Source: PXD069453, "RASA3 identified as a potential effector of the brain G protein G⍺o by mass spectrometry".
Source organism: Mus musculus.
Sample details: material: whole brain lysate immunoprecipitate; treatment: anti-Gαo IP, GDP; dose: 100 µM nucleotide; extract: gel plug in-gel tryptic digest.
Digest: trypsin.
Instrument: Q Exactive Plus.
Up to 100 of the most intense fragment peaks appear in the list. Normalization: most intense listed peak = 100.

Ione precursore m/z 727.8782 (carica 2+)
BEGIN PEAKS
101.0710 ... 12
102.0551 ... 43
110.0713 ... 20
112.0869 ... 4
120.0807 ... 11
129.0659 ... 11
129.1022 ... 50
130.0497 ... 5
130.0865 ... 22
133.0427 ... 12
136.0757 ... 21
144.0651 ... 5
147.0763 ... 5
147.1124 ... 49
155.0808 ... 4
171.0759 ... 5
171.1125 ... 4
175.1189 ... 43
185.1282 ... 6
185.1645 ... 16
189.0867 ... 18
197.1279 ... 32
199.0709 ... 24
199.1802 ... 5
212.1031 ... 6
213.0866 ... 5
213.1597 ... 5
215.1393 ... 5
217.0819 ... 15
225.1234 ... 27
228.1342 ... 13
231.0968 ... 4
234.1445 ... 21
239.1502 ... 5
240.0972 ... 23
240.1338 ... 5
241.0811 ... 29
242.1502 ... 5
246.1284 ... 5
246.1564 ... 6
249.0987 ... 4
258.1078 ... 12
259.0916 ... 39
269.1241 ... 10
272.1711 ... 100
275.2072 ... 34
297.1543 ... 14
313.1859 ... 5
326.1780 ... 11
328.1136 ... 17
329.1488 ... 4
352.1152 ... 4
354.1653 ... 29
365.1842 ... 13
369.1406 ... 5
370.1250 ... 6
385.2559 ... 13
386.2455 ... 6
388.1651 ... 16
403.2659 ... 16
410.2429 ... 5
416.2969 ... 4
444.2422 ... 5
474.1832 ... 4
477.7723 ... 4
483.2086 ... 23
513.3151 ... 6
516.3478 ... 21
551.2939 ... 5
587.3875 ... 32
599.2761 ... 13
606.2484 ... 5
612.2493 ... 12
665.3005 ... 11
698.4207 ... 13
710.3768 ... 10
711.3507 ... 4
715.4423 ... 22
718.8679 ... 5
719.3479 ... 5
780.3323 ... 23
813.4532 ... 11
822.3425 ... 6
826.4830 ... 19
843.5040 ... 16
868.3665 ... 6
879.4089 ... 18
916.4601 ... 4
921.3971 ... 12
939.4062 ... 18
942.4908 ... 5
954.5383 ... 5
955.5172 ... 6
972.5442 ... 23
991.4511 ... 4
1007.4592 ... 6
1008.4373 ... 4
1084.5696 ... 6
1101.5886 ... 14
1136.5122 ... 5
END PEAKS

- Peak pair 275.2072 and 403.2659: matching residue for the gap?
  Spacing 128.0587 -> glutamine (Q), residue mass 128.0586.

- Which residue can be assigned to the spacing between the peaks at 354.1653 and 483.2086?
  Gap of 129.0433 observed, consistent with residue mass 129.0426 for glutamate (E).

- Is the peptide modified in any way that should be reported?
  Yes, it bears cyclisation to pyroglutamate on the N-terminus.

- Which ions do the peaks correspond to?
  147.1124  y1
275.2072  y2
403.2659  y3
516.3478  y4
587.3875  y5
715.4423  y6
843.5040  y7
972.5442  y8
1101.5886  y9
551.2939  y9^2
225.1234  b2
354.1653  b3
483.2086  b4
612.2493  b5
868.3665  b7
939.4062  b8
129.1022  y1-H2O
130.0865  y1-NH3
385.2559  y3-H2O
698.4207  y6-NH3
826.4830  y7-NH3
954.5383  y8-H2O
955.5172  y8-NH3
477.7723  y8-H2O^2
1084.5696  y9-NH3
921.3971  b8-H2O
197.1279  a2
718.8679  prec-H2O^2
313.1859  QAL internal
101.0710  imm Q
102.0551  imm E

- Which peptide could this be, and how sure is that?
    (-17.03)-QLEEEQQALQKK | 99%